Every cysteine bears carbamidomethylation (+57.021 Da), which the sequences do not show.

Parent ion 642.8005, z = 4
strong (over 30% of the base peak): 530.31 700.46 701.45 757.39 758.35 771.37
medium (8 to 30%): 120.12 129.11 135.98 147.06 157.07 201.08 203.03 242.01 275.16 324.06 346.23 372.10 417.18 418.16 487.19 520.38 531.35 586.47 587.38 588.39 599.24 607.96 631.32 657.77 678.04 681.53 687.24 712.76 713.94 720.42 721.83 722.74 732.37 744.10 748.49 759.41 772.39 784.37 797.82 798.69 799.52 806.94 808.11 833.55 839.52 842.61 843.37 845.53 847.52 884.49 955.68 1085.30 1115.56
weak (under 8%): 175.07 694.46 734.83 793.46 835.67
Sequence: AGPNTAGGAATPSSGGGGGGGGSGGGAGGERPK - 0.90
Calculated mass: 2567.1709 Da
Precursor mass error: +0.8 ppm
Intensity explained: 18%
Bonds covered: 7 of 32
Protein: Kinesin-like protein KIF3C (KIF3C, O14782)
Taxon: Homo sapiens
Observed mass: 2567.173 Da
Order not fixed by the main ion series: A1-S13, S14-G16, G17-S23, G26-G28, G29-E30, R31-P32
Peak assignments: 147.06 = y1+, 586.47 = y5+, 771.37 = y8+, 657.77 = y17++, 758.35 = y20++, 842.61 = b23++, 1085.30 = b30++, 129.11 = b2+ or y1-H2O+, 772.39 = y8+ iso1

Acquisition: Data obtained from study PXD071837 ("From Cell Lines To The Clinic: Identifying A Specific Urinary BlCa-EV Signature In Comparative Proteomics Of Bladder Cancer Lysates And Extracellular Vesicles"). Sample from Homo sapiens. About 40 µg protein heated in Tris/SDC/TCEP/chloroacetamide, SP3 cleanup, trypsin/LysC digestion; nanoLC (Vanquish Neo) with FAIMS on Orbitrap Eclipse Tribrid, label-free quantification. Digested with trypsin. These are HCD spectra acquired on Orbitrap Eclipse. Low-resolution MS/MS; allow 0.5 m/z on fragment masses.